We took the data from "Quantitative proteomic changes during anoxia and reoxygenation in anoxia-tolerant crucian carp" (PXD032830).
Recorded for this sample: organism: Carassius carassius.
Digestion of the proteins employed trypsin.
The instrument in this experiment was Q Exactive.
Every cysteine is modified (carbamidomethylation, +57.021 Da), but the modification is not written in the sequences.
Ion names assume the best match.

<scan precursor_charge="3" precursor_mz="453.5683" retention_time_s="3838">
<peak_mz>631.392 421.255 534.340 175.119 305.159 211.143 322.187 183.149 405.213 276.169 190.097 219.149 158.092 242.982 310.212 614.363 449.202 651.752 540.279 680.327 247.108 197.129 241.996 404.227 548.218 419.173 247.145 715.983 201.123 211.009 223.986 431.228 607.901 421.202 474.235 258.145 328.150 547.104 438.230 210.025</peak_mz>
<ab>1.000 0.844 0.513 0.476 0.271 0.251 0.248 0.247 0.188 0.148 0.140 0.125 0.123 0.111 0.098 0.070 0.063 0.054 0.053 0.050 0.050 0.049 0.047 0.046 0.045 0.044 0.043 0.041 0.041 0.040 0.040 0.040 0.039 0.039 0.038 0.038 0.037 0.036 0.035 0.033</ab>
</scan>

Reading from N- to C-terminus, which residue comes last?
Arginine, R.

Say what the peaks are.
m/z 158.092: y1-17
m/z 175.119: y1
m/z 183.149: internal-PL-28
m/z 211.143: internal-PL
m/z 219.149: internal-VF-28
m/z 247.145: internal-VF
m/z 258.145: internal-KE
m/z 276.169: b2
m/z 305.159: y2-17
m/z 310.212: internal-PLV
m/z 322.187: y2
m/z 404.227: y3-17
m/z 405.213: b3
m/z 421.255: y3
m/z 534.340: y4
m/z 614.363: y5-17
m/z 631.392: y5

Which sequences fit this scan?
FKEYCPLVFR (confidence 0.99)

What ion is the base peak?
At m/z 631.392 the ion is y5, which denotes the last 5 residues (PLVFR), charge 1+.

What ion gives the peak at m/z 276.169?
mz=276.169; ion=b2; description=the first 2 residues (FK), charge 1+

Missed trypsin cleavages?
1; cleavage was missed after K2.

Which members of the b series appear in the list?
b2 and b3.